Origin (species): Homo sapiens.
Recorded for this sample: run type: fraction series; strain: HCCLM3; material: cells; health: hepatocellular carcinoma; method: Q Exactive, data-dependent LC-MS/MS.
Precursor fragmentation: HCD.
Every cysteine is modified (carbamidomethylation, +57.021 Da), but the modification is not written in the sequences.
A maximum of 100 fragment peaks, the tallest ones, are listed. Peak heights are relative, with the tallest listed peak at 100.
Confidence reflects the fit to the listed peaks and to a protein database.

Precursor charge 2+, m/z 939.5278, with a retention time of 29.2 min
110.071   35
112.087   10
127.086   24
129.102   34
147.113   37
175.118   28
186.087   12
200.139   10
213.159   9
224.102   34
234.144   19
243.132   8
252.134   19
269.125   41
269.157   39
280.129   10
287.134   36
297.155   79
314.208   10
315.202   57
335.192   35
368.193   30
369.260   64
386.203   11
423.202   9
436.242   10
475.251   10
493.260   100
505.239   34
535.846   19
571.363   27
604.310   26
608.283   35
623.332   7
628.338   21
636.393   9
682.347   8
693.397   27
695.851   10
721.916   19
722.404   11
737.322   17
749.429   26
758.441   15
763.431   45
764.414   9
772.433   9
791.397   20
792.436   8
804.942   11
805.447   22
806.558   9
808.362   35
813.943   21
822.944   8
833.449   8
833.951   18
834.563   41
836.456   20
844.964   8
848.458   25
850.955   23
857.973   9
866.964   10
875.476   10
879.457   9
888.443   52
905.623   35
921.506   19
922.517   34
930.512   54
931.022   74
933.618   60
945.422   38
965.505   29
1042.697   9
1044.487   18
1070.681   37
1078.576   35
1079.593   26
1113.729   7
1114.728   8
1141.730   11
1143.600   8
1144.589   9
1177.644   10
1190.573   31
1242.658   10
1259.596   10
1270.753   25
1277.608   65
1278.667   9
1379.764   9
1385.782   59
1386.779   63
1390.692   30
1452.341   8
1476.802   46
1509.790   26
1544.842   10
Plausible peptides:
1. VLRPGLVVVHAEDGTTSK (0.99)
Share of listed intensity explained: 49%; Cleavages seen: 12 of 17; Species: Homo sapiens; Residues whose order the peaks leave open: V1-L2, P4-V8
Peak labels:
493.260,y5
931.022,p-NH3++
369.260,b3
1386.779,b13 isotope
933.618,b9
1385.782,b13
930.512,p-H2O++
763.431,b15-H2O++
834.563,b8
945.422,y9
147.113,y1
1070.681,b10
110.071,imm H
905.623,a9
335.192,y3
608.283,y6
808.362,y8
129.102,y1-H2O
571.363,b11++
693.397,b13++
1509.790,y15
1270.753,b12
813.943,b16-H2O++
234.144,y2
721.916,b14++
535.846,b10++
1044.487,y10
737.322,y7
1141.730,b11
475.251,y5-H2O
112.087,imm R-NH3
436.242,y4
213.159,b2
857.973,b17-NH3++
806.558,a8
772.433,b15++
822.944,b16++
833.449,y16++
1114.728,a11 isotope
1113.729,a11